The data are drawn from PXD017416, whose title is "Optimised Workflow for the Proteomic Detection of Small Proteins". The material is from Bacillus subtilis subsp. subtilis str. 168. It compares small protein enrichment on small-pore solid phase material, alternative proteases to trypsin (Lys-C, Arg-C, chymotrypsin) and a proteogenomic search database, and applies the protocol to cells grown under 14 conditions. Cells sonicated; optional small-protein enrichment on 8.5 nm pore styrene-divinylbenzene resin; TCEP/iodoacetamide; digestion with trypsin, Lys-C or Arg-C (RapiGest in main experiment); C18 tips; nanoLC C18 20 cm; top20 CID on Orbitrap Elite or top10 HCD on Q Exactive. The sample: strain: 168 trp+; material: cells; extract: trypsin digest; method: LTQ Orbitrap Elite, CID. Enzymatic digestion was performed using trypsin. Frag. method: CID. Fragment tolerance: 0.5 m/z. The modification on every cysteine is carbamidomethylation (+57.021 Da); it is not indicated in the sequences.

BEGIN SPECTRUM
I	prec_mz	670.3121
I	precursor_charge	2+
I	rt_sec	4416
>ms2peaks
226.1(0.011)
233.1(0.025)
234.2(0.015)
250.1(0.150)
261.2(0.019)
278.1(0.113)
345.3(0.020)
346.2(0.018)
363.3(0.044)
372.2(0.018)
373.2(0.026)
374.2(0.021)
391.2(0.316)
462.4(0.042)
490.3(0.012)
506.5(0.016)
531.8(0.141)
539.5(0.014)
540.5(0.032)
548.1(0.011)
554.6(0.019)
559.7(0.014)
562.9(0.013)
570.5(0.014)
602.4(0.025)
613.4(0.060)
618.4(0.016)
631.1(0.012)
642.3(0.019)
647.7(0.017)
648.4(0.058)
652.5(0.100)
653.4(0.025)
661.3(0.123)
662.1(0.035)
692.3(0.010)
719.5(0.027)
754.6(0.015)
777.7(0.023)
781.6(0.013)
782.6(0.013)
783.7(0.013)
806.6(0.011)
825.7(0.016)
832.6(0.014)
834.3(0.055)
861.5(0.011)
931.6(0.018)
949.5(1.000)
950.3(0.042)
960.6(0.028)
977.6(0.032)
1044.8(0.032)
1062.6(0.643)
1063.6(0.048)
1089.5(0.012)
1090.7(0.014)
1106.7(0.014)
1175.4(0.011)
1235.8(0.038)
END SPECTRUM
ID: NYIN[Deamidated]GEWVESK (very strong, 99%)
Calculated monoisotopic mass: 1338.6092 Da
Matched intensity: 75%
Bond coverage: 6 of 10
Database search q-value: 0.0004
Species: Bacillus subtilis
Precursor neutral mass: 1338.610 Da
Explained peaks: 250.1 = a2 | 278.1 = b2 | 345.3 = y3-H2O | 373.2 = b3-H2O | 391.2 = b3 | 462.4 = y4 | 531.8 = y9 2+ | 613.4 = y10 2+ | 648.4 = y5 | 661.3 = prec-H2O 2+ | 949.5 = y8 | 950.3 = y8 M+1 | 960.6 = b8-NH3 | 977.6 = b8 | 1062.6 = y9 | 1063.6 = y9 M+1